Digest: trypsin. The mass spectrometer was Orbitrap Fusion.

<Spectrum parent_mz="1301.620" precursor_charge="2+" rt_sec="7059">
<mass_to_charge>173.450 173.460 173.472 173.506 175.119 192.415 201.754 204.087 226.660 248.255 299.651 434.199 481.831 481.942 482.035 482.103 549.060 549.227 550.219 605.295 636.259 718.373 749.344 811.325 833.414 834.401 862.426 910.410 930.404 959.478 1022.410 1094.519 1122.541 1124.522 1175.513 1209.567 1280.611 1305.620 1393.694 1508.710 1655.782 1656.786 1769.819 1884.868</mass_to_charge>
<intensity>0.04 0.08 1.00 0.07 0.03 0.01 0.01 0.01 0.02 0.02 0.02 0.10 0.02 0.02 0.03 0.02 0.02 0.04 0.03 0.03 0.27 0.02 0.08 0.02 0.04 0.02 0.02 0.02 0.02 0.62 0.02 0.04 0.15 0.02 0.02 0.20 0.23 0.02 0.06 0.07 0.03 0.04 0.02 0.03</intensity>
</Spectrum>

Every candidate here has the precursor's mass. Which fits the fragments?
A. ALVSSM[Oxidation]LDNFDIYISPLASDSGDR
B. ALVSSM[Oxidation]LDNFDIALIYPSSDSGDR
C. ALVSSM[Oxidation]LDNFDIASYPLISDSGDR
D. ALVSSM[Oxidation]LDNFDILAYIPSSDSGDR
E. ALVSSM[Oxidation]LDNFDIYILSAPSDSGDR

Choice C, ALVSSM[Oxidation]LDNFDIASYPLISDSGDR. The b and y ion matches total 15 for A, 15 for B, 17 for C, 15 for D and 15 for E.

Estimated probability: 99%
Fragment matches: y1 175.119; y4 434.199; y5 549.227; b6 605.295; y6 636.259; b7 718.373; y7 749.344; b8 833.414; y8 862.426; y9 959.478; b10 1094.519; y10 1122.541; y12 1280.611; y14 1508.710; y15 1655.782; y15 M+1 1656.786; y16 1769.819; y17 1884.868